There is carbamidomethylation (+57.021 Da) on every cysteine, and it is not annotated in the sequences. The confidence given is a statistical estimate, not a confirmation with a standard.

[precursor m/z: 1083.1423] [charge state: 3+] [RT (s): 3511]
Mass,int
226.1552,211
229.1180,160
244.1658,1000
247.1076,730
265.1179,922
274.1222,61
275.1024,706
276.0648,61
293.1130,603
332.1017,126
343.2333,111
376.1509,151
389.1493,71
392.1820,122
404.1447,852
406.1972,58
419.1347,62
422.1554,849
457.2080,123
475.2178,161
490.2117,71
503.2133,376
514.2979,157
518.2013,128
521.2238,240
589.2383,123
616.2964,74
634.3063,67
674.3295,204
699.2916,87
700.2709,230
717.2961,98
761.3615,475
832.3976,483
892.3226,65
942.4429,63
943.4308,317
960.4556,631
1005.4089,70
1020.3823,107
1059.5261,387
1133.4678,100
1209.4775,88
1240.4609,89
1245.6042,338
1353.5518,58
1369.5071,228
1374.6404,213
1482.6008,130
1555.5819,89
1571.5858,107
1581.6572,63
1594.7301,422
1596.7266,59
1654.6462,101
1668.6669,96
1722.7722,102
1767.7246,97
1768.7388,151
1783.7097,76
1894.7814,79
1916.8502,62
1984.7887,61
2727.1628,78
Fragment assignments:
y2+	244.1658
y3+	343.2333
y5+	514.2979
y6+	674.3295
y7+	761.3615
y8+	832.3976
y9+	960.4556
y10+	1059.5261
y11+	1245.6042
y12+	1374.6404
y14+	1594.7301
b2+	293.1130
b3+	422.1554
b4+	521.2238
b5+	634.3063
y2-H2O+	226.1552
y9-H2O+	942.4429
y9-NH3+	943.4308
b2-H2O+	275.1024
b3-H2O+	404.1447
b4-H2O+	503.2133
b5-H2O+	616.2964
b17-H2O+	1984.7887
a2+	265.1179
internal EV	229.1180
internal LC	274.1222
internal CD	276.0648
internal CGN	332.1017
internal LCD	389.1493
internal YEV	392.1820
internal SCGN	419.1347
Top hit: EYEVLCDTSFSGHQGYEWVQASCGNVPK
Assignment confidence: almost certain
Other possibilities: none
Mods: only the fixed ones
Chemical formula: C141H203N37O48S2
Monoisotopic mass: 3246.4023 Da
Error: +0.9 ppm
Share of listed intensity explained: 72%
Bond coverage: 15 of 27
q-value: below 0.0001
Protein match: DUF3421 domain-containing protein (A0A5K4FBP2)
Precursor neutral mass: 3246.405 Da

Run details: Sample source (organism): Schistosoma mansoni. Sample details: material: esophageal fragment; time: adult, 45 days after mouse infection. Cleaved with trypsin.